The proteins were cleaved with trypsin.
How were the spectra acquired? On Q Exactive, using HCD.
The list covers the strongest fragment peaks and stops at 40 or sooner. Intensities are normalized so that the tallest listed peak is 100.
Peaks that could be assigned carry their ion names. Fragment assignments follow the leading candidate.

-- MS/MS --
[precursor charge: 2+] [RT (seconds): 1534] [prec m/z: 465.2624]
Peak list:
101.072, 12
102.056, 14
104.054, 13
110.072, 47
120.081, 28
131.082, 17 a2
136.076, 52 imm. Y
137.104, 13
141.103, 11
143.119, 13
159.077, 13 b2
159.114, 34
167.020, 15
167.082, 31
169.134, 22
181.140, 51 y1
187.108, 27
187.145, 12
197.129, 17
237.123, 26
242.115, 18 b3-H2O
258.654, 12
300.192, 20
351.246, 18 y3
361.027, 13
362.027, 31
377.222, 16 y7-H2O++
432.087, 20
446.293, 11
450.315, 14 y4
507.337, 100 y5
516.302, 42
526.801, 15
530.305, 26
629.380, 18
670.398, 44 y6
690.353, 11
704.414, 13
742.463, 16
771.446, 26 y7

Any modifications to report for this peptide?
Yes, the peptide bears a heavy SILAC label on R9.

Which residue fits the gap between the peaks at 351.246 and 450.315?
With a residue mass of 99.068, valine (V) matches the gap of 99.069.

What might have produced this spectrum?
ASTYGVAVR[Label:13C(6)]
Match probability: 0.99

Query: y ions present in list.
y1, y3, y4, y5, y6 and y7.

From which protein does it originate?
Cingulin (CGN, Q9P2M7), residues 48 to 56.